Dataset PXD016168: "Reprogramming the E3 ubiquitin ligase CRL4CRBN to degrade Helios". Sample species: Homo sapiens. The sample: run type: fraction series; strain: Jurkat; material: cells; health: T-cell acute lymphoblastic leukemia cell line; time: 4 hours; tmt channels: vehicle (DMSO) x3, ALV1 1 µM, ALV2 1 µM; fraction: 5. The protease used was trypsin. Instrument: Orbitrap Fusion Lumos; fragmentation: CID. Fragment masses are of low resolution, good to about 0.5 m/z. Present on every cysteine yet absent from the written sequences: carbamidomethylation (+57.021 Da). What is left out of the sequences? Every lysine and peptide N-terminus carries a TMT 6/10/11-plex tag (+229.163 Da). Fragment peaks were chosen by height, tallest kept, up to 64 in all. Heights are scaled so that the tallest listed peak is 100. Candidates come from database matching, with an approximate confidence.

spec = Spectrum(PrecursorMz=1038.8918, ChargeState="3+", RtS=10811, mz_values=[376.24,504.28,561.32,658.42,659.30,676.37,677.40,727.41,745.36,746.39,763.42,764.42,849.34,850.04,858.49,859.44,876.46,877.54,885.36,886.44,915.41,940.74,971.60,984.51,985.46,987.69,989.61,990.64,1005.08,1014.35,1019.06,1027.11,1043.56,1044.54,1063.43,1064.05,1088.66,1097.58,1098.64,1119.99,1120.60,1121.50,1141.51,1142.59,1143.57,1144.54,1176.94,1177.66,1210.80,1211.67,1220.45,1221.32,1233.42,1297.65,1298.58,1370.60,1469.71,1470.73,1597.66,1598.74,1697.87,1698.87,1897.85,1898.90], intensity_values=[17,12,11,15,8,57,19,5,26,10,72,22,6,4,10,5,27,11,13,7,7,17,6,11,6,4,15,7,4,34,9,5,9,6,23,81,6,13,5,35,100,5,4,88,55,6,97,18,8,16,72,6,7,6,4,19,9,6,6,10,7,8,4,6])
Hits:
  AQQETQQVPTEEVSLEVLLSN(deam)GQK (98%)
PTMs: deamidation on N21; Theoretical neutral mass: 3113.6498 Da; Precursor error: +1.2 ppm; Share of listed intensity explained: 69%; Bond coverage: 15 of 23; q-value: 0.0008; Protein: Sorting nexin-17 (SNX17, Q15036); Protein positions: 105-128
Ion assignments:
376.24 → y1
504.28 → y2
561.32 → y3
658.42 → y4-H2O or a4
676.37 → y4
677.40 → y4 isotope
745.36 → y5-H2O
763.42 → y5
764.42 → y5 isotope
849.34 → b13(2+)
858.49 → y6-H2O
876.46 → y6
877.54 → y6 isotope
915.41 → b6
940.74 → b15-H2O(2+)
971.60 → y7-H2O
989.61 → y7
990.64 → y7 isotope
1005.08 → b16-H2O(2+)
1014.35 → b16(2+)
1043.56 → b7
1044.54 → b7 isotope
1063.43 → b17(2+)
1088.66 → y8
1119.99 → b18(2+)
1142.59 → b8
1143.57 → b8 isotope
1176.94 → b19(2+)
1220.45 → b20(2+)
1370.60 → b23(2+)
1469.71 → b11
1470.73 → b11 isotope
1598.74 → b12
1697.87 → b13
1698.87 → b13 isotope
1897.85 → b15